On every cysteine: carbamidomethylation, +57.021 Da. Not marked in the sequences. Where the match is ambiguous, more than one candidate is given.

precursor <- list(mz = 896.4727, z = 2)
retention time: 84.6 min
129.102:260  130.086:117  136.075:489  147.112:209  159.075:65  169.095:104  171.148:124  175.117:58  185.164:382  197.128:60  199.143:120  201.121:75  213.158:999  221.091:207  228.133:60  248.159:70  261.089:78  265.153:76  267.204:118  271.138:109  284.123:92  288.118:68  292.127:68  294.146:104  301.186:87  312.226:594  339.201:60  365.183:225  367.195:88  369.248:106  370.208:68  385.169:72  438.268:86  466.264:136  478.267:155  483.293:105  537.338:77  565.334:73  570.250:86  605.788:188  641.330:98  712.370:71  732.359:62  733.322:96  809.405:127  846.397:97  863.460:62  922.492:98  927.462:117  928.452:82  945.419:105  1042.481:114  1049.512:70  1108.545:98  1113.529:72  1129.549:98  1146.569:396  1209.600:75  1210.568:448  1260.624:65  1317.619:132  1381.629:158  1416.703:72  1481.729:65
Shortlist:
* VLVVGNPAN(+0.98)TNAYIAM(+15.99)K, probability 0.60
* VLVVGNPANTN(+0.98)AYIAM(+15.99)K, probability 0.35
Interpreted peaks for the first candidate: [(129.102, "y1-H2O"), (130.086, "y1-NH3"), (136.075, "imm(Y)"), (147.112, "y1"), (169.095, "int. PA"), (171.148, "int. VV-CO"), (185.164, "a2"), (199.143, "int. VV"), (213.158, "b2"), (271.138, "int. VGN"), (284.123, "int. PAN(+0.98)"), (288.118, "int. AN(+0.98)T"), (294.146, "y2"), (301.186, "y3-CH4SO"), (312.226, "b3"), (365.183, "y3"), (369.248, "int. LVVG"), (370.208, "int. VVGN"), (385.169, "int. PAN(+0.98)T"), (478.267, "y4"), (565.334, "b6-NH3"), (570.250, "int. PAN(+0.98)TNA"), (605.788, "y11^2"), (641.330, "y5"), (712.370, "y6"), (863.460, "y8-CH4SO"), (927.462, "y8"), (1042.481, "y9"), (1146.569, "y11-CH4SO"), (1210.568, "y11"), (1381.629, "y13"), (1416.703, "y14-CH4SO")]

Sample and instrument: Digestion enzyme: trypsin. Which instrument and fragmentation? Q Exactive Plus and HCD.